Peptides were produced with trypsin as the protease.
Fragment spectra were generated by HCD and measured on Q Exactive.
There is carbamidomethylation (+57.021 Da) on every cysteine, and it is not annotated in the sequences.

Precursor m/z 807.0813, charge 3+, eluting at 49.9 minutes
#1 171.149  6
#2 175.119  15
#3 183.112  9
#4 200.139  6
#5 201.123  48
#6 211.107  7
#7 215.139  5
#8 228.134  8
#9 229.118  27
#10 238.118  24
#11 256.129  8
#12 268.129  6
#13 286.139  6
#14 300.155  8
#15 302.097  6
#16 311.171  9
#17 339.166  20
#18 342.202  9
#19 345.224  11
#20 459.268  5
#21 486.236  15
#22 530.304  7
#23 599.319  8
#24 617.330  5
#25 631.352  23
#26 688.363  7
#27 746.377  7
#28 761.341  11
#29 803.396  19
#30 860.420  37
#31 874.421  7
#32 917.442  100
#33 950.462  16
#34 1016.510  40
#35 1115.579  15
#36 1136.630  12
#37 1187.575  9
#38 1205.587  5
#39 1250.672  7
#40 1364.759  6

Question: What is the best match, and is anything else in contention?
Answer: Q(deam)VGAFLADFPGTVVVGGGDTANAVR 99%

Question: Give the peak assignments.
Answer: {"y1": 175.119, "a2": 201.123, "b2-H2O": 211.107, "internal VGA": 228.134, "b2": 229.118, "internal PGT-H2O": 238.118, "internal PGT": 256.129, "b3-H2O": 268.129, "b3": 286.139, "internal LAD": 300.155, "b4-H2O": 339.166, "y3": 345.224, "y4": 459.268, "b5-H2O": 486.236, "y5": 530.304, "b6-H2O": 599.319, "b6": 617.330, "y6": 631.352, "b7": 688.363, "y7": 746.377, "b8": 803.396, "y9": 860.420, "y10": 917.442, "b9": 950.462, "y11": 1016.510, "y12": 1115.579, "b12-H2O": 1187.575, "b12": 1205.587}

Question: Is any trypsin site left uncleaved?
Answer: Count: 0.